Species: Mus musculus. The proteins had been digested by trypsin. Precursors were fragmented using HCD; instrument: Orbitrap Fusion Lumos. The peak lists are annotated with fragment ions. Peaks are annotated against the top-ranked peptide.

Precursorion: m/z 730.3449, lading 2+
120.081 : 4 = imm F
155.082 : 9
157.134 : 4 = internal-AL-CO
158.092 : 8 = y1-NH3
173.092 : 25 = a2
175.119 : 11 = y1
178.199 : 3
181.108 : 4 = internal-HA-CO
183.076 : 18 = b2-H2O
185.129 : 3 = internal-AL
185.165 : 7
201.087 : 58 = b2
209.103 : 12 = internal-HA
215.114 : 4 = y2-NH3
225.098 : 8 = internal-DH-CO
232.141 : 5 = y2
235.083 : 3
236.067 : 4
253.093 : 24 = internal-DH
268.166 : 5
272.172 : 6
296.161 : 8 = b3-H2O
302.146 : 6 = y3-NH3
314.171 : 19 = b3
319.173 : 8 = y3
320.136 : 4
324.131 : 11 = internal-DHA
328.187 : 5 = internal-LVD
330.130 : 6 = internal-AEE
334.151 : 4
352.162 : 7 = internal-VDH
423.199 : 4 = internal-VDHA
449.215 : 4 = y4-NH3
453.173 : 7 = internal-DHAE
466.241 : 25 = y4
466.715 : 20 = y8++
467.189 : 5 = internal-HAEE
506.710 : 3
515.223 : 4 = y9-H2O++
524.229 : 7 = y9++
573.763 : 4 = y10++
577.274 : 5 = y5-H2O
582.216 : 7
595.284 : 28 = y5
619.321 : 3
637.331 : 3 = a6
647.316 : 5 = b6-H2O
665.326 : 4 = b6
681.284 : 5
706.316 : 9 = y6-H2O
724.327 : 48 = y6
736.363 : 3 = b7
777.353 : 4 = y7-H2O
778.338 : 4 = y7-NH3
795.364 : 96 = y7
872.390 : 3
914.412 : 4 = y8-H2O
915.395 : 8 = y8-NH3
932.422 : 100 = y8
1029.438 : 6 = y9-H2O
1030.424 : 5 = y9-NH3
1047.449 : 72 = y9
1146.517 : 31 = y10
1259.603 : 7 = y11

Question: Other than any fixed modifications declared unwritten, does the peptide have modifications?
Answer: No modifications to list.

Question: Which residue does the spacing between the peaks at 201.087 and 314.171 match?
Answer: Taking the difference yields 113.084, in agreement with leucine or isoleucine (L/I), residue mass 113.084.

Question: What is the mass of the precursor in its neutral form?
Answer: 1458.675 Da, i.e. (m/z − 1.00728) × 2.

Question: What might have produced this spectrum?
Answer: EALVDHAEEFSGR, probability 0.99

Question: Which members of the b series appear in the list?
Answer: b2, b3, b6 and b7.

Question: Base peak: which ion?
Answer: m/z: 932.422 | Ion: y8 | Description: the last 8 residues (HAEEFSGR), charge 1+

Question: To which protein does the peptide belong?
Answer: Cytochrome P450 2A12 (Cyp2a12, P56593), residues 88 to 100.